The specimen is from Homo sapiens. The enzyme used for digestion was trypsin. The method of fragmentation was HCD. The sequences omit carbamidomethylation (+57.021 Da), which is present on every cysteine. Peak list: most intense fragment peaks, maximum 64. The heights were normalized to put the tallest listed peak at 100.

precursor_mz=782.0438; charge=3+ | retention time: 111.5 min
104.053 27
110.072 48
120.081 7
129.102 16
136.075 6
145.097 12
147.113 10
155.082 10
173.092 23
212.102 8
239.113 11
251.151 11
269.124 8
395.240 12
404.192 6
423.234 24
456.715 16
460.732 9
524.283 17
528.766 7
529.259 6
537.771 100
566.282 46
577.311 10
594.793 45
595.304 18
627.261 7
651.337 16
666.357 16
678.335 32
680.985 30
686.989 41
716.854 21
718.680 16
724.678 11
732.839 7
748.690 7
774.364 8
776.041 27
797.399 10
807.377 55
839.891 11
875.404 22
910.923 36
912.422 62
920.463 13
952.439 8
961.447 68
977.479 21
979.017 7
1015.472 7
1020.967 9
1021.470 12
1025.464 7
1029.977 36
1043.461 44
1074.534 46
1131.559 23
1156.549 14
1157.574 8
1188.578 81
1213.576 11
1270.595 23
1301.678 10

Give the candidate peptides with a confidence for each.
TAIHTAAMDMLGGPGIESQCRK
Chance of being right: 99%
Lower-ranked matches: none close

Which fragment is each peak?
mz,ion
147.113,y1
678.335,y5
807.377,y6
404.192,y6²⁺
920.463,y7
460.732,y7²⁺
977.479,y8
1074.534,y9
537.771,y9²⁺
1131.559,y10
566.282,y10²⁺
1188.578,y11
594.793,y11²⁺
651.337,y12²⁺
716.854,y13²⁺
774.364,y14²⁺
839.891,y15²⁺
875.404,y16²⁺
910.923,y17²⁺
961.447,y18²⁺
1029.977,y19²⁺
686.989,y19³⁺
724.678,y20³⁺
173.092,b2
423.234,b4
524.283,b5
666.357,b7
797.399,b8
912.422,b9
456.715,b9²⁺
1043.461,b10
1156.549,b11
1213.576,b12
1270.595,b13
1021.470,b20²⁺
129.102,y1-H2O
528.766,y9-H2O²⁺
529.259,y9-NH3²⁺
952.439,y18-H2O²⁺
1020.967,y19-H2O²⁺
155.082,b2-H2O
577.311,b6-H2O
1025.464,b10-H2O
145.097,a2
395.240,a4
1015.472,a10
776.041,prec-H2O³⁺
212.102,int GGP
239.113,int HT
251.151,int IH
269.124,int GGPG
104.053,imm(M)
110.072,imm(H)